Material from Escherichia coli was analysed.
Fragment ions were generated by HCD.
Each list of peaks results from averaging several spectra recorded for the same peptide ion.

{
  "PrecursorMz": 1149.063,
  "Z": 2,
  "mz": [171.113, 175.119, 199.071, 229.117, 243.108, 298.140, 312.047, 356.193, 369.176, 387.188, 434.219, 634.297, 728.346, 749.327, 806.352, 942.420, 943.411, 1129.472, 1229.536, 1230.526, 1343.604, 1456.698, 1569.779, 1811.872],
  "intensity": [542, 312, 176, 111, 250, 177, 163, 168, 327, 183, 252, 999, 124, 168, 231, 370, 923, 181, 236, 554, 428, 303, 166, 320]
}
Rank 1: AVESVGGQLLITADHGN[Deamidated]AEQMR, high
Chemical formula: C95H157N29O35S
Backbone bonds with an ion: 14 of 21
Protein: 2,3-bisphosphoglycerate-independent phosphoglycerate mutase (gpmI, P37689)
Residues whose order the peaks leave open: A1-V2, E3-S4, G6-Q8, A13-D14, A18-E19, Q20-M21
Annotation: y_1 +R (175.12), y_3 +QM (434.22), y_5 +AE (634.30), y_6 +N[Deamidated] (749.33), y_7 +G (806.35), y_8 +H (943.41), y_10 +AD (1129.47), y_11 +T (1230.53), y_12 +I (1343.60), y_13 +L (1456.70), y_14 +L (1569.78), y_17 +GGQ (1811.87), b_2 +AV (171.11), b_4 +ES (387.19), b_8 (728.35), b_4-H2O (369.18), internal VE (229.12), internal GGQ (243.11), internal GGQL (356.19)